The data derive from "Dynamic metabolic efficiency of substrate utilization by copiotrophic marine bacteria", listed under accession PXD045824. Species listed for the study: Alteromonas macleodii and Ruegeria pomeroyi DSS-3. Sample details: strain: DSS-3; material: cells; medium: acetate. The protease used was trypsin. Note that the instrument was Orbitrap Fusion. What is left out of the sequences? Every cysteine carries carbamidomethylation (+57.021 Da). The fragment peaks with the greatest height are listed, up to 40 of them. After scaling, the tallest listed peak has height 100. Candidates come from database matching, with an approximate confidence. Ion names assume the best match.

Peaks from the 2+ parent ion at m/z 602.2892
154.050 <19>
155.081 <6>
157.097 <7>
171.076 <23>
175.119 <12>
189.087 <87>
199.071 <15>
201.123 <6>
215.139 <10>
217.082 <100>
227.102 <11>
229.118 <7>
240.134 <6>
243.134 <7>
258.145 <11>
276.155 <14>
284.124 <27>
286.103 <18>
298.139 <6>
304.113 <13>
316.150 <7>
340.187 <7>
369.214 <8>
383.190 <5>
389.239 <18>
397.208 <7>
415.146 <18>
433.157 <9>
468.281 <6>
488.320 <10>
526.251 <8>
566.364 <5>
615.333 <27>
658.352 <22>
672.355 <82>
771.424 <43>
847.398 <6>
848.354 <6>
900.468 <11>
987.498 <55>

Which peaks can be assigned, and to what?
- 217.082: b2
- 189.087: a2
- 672.355: y6
- 987.498: y9
- 771.424: y7
- 615.333: y5
- 284.124: internal GPE
- 415.146: b4-H2O
- 389.239: y3
- 286.103: b3-H2O
- 199.071: b2-H2O
- 276.155: y2
- 304.113: b3
- 900.468: y8
- 227.102: internal PE
- 258.145: y2-H2O
- 215.139: internal EI-CO
- 433.157: b4
- 157.097: internal VG
- 229.118: internal EV
- 340.187: internal PEI
- 243.134: internal EI
- 397.208: internal GPEI
- 316.150: internal SEV
- 155.081: internal GP
- 298.139: internal SEV-H2O
- 201.123: internal EV-CO
- 383.190: internal EVGP

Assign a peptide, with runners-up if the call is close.
SESEVGPEIEK
Confidence in the match: firm, 99%